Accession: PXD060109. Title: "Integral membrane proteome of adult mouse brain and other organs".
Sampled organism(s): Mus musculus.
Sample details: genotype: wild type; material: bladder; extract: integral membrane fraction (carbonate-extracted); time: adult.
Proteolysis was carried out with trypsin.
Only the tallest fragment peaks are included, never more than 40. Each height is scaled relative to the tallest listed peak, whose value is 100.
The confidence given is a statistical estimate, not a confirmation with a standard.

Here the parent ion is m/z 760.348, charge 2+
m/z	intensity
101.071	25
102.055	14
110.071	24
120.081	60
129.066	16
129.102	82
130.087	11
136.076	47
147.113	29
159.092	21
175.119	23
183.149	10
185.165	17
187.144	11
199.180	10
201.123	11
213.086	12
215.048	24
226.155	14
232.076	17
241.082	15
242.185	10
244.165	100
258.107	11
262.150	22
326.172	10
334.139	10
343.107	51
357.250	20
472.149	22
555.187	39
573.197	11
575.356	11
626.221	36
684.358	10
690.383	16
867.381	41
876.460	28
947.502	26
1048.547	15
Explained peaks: 147.11 (y1 +K); 244.17 (y2 +P); 357.25 (y3 +L); 575.36 (y5 +FA); 690.38 (y6 +D); 876.46 (y7 +W); 947.50 (y8 +A); 1048.55 (y9 +T); 215.05 (b2 +C[Pyro-carbamidomethyl]A); 343.11 (b3 +Q); 472.15 (b4 +E); 573.20 (b5 +T); 129.10 (y1-H2O); 130.09 (y1-NH3); 226.16 (y2-H2O); 555.19 (b5-H2O); 626.22 (b6-H2O); 258.11 (internal QE); 334.14 (internal DFA); 101.07 (imm Q); 102.06 (imm E); 120.08 (imm F); 159.09 (imm W)
Hits:
  C[Pyro-carbamidomethyl]AQETAWDFALPK: likely, 75%
  another sequence or form: long shot, 25%
Precursor neutral mass: 1518.681 Da